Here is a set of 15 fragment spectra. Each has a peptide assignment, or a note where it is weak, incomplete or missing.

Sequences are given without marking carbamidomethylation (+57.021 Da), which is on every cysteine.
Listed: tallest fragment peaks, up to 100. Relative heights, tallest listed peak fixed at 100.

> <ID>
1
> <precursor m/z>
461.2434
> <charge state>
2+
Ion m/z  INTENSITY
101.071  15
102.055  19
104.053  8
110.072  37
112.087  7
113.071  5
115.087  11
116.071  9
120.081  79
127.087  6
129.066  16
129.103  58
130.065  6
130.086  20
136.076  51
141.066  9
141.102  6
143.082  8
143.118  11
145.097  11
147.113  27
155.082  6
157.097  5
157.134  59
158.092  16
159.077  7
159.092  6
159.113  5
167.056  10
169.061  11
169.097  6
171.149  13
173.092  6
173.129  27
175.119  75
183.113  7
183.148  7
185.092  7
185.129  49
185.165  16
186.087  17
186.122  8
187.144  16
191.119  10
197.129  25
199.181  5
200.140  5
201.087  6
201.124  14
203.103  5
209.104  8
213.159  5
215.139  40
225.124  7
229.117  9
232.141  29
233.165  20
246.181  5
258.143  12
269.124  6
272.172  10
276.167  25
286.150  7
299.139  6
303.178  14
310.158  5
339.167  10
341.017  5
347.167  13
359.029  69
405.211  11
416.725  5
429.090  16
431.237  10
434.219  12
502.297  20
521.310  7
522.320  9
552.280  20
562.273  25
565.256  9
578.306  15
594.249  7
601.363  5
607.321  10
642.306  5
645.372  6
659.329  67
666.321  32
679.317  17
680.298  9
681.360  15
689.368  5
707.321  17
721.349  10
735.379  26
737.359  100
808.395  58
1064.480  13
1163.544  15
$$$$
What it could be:
* LAANFETR [0.98]
Mods: none | Formula: C40H64N12O13 | Share of listed intensity explained: 31% | Cleavages seen: 7 of 7 | From protein: Cilia- and flagella-associated protein 53 (Tb05.30H13.190, Q57VE0) | Location: 29-36
Assigned peaks:
immonium E 102.055
immonium R-NH3 112.087
immonium F 120.081
a2 157.134
y1-NH3 158.092
y1 175.119
b2 185.129
y2 276.167
y3 405.211
y4 552.280
y5 666.321
y6 737.359
y7 808.395

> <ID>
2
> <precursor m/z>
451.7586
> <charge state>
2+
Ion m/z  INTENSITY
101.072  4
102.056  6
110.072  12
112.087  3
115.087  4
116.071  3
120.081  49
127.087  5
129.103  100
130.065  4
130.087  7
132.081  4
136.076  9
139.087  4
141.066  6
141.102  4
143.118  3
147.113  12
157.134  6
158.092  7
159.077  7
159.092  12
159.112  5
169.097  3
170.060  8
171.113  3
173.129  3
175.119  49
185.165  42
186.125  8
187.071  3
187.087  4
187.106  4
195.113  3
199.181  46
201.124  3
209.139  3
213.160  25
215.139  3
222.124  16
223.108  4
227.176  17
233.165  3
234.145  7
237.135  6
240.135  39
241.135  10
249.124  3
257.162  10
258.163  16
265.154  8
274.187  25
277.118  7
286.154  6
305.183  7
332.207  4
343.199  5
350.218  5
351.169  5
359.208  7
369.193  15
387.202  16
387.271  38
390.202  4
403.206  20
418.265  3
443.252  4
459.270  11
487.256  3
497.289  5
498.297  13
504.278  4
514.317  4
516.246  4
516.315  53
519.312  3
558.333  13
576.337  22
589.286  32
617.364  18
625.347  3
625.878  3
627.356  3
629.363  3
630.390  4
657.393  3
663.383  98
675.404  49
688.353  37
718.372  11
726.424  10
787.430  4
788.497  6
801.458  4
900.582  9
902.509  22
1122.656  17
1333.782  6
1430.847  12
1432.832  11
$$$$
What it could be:
* [Gln->pyro-Glu]-QKFEIVR [0.90]
Mods: cyclisation to pyroglutamate on the N-terminus | Formula: C42H67N11O11 | Share of listed intensity explained: 36% | Cleavages seen: 5 of 6
Assigned peaks:
immonium Q 101.072
immonium E 102.056
immonium R-NH3 112.087
immonium F 120.081
y1-NH3 158.092
y1 175.119
b2-H2O 222.124
b2-NH3 223.108
b2 240.135
y2-NH3 257.162
y2 274.187
a3 359.208
b3-H2O 369.193
b3 387.202
y3 387.271
FEI internal 390.202
b4 516.246
y4 516.315
y5 663.383
p 902.509

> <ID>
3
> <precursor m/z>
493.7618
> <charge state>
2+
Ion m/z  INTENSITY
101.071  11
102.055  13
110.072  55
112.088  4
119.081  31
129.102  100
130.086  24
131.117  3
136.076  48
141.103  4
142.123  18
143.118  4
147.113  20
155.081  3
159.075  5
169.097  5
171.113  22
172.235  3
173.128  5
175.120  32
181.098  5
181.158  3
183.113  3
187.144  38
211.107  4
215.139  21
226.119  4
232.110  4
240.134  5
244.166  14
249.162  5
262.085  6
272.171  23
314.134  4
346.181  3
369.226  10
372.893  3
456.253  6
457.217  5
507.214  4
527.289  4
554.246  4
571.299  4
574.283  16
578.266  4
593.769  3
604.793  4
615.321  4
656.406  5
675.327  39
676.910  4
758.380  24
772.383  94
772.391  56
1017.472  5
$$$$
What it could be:
* ITPTDSQPK [0.80]
Assigned peaks:
immonium Q 101.071
y1-H2O 129.102
y1-NH3 130.086
y1 147.113
a2 187.144
b2 215.139
y2 244.166
PTD internal 314.134
y5 574.283
y6 675.327
y7 772.383

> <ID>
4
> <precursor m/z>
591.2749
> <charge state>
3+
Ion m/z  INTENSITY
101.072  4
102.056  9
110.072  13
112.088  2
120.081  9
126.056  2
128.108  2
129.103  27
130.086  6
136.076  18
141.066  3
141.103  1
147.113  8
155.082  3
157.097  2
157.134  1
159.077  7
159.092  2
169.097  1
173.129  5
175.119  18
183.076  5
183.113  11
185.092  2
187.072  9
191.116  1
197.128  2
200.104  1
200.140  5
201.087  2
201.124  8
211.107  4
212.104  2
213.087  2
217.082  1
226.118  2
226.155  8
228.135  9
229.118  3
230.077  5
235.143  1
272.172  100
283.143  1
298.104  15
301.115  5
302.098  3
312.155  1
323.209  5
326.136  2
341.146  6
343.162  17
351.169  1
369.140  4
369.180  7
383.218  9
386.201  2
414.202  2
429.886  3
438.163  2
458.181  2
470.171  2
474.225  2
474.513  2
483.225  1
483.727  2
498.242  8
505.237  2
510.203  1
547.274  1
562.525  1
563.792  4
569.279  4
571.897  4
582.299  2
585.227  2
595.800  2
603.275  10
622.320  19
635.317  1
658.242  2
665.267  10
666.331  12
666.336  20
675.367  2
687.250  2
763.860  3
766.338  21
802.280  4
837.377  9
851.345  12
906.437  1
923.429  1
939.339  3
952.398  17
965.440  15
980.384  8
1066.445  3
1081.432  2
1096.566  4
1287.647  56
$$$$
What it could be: not identified

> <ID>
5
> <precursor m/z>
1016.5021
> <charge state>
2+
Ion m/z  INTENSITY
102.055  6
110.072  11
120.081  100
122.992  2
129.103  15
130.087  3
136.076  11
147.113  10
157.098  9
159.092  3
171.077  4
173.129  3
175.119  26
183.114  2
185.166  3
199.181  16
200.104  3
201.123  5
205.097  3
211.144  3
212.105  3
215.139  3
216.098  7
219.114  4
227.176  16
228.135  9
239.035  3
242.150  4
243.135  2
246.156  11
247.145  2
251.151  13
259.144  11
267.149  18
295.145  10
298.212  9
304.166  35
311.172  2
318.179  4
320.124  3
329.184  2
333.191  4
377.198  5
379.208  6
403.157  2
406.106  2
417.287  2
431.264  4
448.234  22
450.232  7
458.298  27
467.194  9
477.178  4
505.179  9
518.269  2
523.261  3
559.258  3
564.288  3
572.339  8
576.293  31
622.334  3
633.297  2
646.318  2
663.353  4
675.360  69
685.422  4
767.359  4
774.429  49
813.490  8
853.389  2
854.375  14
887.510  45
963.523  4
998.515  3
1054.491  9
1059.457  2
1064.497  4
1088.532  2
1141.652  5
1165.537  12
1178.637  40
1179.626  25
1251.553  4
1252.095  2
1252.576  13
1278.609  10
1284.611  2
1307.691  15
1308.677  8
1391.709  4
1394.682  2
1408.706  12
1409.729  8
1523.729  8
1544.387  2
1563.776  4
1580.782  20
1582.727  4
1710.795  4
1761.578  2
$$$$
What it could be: no peptide assigned

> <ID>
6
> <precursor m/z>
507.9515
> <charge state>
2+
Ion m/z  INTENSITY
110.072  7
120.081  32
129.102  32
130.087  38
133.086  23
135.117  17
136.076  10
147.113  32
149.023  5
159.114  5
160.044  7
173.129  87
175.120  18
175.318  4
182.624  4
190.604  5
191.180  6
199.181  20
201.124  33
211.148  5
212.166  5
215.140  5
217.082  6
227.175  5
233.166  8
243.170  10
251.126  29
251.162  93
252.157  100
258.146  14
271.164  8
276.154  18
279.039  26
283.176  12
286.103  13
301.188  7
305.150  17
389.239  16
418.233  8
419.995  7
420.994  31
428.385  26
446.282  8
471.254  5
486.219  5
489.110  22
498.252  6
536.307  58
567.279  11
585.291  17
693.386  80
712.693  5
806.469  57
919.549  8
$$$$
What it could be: no confident match

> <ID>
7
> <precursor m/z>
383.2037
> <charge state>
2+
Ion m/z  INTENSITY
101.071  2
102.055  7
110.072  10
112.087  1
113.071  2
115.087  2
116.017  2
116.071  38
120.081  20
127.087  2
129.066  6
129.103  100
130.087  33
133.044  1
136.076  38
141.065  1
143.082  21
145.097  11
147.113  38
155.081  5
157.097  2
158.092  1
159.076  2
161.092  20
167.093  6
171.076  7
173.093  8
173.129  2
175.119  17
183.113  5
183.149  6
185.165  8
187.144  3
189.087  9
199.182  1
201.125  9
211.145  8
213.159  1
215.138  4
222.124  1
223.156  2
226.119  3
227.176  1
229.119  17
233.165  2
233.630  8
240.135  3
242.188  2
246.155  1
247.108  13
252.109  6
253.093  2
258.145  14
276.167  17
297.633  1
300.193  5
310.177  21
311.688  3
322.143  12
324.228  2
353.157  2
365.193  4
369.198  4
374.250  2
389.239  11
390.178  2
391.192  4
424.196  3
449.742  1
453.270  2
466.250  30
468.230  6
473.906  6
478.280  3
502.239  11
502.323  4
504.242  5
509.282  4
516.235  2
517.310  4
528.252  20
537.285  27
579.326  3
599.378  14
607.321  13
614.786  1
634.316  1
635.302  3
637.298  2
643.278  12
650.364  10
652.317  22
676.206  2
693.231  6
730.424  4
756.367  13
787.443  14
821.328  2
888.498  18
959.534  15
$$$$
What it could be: unknown

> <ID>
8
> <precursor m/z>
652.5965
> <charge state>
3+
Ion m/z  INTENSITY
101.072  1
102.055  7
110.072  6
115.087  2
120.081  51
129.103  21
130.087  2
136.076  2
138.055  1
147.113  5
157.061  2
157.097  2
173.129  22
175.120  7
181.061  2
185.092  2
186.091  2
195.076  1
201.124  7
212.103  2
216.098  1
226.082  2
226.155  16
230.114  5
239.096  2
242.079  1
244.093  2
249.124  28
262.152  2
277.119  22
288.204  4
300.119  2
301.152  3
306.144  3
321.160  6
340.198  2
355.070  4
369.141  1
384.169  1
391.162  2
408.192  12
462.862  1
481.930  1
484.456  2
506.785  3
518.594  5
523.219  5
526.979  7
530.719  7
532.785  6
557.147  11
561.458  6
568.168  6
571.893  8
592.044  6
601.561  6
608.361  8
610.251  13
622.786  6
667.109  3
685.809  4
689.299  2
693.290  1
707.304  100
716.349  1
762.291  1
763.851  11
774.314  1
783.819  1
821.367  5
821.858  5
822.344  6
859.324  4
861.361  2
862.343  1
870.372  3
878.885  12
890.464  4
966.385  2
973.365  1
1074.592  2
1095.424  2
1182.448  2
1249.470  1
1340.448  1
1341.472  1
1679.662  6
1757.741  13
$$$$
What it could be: no peptide assigned

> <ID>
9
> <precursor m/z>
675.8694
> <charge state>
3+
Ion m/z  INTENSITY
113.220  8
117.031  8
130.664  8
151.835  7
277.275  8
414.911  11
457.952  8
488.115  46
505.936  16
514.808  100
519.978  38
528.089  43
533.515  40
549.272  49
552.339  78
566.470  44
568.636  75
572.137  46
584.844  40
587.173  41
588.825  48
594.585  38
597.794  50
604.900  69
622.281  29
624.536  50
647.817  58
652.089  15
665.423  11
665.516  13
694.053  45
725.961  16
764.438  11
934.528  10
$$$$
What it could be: no reliable match

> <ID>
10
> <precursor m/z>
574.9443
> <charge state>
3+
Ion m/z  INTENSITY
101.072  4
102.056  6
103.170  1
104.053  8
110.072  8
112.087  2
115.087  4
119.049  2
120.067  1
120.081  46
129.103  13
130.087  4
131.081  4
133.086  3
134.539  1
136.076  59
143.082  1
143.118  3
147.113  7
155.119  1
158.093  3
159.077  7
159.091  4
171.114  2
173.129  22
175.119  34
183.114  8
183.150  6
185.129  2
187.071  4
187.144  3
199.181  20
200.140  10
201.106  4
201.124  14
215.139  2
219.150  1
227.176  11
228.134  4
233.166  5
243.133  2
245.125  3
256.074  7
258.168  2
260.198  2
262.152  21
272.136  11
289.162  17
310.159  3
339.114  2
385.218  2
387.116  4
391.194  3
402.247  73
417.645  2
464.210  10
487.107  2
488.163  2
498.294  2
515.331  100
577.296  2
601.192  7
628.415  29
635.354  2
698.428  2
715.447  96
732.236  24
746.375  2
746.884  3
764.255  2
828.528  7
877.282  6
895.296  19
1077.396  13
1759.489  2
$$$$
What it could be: no confident match

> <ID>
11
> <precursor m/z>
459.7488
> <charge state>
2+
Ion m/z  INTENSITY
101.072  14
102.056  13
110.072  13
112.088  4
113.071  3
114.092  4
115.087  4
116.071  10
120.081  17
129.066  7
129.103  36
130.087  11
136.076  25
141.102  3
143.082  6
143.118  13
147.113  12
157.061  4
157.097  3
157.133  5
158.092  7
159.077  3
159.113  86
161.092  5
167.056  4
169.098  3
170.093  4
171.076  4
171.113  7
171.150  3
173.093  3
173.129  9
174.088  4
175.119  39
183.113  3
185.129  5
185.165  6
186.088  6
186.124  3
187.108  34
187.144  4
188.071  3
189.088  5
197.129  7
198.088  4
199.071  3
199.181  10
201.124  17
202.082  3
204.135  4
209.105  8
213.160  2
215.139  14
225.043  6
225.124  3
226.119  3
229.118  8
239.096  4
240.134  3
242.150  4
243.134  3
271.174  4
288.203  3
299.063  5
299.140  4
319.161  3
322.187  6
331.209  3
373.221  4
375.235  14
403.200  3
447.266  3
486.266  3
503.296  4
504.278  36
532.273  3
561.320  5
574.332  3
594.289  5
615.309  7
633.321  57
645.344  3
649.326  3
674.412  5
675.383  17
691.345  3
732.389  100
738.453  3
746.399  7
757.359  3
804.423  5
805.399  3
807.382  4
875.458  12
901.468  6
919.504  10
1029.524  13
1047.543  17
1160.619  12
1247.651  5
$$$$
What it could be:
* SVVEESLR [0.98]
Mods: none | Formula: C38H67N11O15 | Share of listed intensity explained: 46% | Cleavages seen: 6 of 7 | From protein: Oxidoreductase, putative (Tb08.10J17.220, Q581B7) | Location: 350-357
Assigned peaks:
immonium E 102.056
immonium R-NH3 112.088
y1-NH3 158.092
a2 159.113
b2-H2O 169.098
SL-CO internal 173.129
y1 175.119
SL-H2O internal 183.113
b2 187.108
SL internal 201.124
VE internal 229.118
y2-NH3 271.174
y2 288.203
y3 375.235
y4-H2O 486.266
y4 504.278
y5-H2O 615.309
y5 633.321
y6 732.389

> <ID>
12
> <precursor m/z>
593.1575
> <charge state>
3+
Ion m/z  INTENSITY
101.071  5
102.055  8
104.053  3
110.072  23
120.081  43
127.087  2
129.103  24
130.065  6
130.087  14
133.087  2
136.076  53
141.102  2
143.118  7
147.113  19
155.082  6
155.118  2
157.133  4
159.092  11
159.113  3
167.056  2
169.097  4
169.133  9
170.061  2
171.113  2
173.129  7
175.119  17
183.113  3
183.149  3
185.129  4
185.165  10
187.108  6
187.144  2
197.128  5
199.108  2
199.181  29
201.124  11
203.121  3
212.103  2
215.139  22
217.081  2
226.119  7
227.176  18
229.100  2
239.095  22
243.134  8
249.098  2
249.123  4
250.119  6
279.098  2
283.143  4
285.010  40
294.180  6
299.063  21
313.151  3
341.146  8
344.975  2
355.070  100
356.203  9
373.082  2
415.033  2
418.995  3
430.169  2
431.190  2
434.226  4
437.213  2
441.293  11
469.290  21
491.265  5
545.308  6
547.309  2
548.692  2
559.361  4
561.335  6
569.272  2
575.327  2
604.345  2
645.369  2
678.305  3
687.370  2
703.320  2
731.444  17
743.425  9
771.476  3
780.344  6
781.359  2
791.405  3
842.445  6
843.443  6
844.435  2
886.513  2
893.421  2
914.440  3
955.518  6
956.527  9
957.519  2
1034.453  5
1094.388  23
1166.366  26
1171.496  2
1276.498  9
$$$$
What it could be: no peptide assigned

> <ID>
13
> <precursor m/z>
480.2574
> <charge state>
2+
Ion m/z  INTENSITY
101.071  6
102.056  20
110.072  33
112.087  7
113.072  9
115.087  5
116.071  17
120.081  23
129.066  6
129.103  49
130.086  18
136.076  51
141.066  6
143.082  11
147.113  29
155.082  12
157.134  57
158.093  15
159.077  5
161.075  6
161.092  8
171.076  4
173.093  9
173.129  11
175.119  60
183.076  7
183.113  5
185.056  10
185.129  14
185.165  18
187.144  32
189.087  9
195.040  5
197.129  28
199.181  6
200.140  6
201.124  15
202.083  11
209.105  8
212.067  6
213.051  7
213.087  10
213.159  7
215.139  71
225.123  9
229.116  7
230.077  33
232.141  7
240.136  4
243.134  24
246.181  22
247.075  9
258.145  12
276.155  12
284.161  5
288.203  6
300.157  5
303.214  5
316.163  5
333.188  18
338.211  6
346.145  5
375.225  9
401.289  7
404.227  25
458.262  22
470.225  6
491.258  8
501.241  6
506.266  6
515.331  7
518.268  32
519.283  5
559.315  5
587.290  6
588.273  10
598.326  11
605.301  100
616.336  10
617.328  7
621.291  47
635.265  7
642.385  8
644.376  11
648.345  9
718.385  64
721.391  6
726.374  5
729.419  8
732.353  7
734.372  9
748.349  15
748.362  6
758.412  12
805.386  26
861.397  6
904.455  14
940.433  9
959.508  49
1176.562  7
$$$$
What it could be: no peptide assigned

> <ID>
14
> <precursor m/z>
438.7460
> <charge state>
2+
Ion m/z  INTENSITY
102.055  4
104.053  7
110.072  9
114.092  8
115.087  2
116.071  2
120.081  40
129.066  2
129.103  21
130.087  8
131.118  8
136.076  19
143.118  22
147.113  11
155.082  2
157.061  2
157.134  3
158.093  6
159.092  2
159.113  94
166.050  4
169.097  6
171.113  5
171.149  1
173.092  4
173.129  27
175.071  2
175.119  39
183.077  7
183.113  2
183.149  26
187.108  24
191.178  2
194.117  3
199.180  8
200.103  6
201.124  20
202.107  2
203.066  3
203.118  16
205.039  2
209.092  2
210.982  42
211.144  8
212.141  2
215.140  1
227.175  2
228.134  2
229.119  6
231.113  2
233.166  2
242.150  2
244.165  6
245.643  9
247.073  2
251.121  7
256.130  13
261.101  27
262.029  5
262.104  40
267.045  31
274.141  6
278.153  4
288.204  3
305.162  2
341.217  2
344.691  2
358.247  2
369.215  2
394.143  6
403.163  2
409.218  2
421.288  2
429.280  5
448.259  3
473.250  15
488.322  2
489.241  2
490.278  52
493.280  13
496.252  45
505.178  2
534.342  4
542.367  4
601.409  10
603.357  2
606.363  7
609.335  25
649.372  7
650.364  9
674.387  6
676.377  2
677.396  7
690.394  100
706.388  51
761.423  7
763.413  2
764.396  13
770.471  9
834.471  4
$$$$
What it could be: no confident match

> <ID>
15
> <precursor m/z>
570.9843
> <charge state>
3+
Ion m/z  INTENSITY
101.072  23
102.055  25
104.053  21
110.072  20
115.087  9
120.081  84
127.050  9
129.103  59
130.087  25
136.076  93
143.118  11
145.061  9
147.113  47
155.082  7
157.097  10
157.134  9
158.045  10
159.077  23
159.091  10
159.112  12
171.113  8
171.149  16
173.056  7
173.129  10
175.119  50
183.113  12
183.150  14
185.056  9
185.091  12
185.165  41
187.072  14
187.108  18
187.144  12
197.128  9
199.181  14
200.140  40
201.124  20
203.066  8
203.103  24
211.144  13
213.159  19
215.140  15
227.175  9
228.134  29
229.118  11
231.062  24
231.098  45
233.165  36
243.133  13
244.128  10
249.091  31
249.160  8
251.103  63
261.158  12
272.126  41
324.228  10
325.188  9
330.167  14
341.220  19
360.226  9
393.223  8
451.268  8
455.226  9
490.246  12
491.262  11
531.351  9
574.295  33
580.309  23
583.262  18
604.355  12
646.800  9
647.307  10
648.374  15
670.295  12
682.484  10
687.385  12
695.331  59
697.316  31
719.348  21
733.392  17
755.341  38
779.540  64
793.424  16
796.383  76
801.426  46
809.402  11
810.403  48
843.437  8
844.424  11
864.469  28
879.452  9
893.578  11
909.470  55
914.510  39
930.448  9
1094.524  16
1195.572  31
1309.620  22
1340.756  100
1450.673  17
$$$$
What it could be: unidentified

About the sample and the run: Sample from Trypanosoma brucei. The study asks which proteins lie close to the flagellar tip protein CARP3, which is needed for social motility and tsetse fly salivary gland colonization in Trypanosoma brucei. Protease used: trypsin. Spectra from Q Exactive. The software merged each recognised isotope cluster into one peak at charge 1.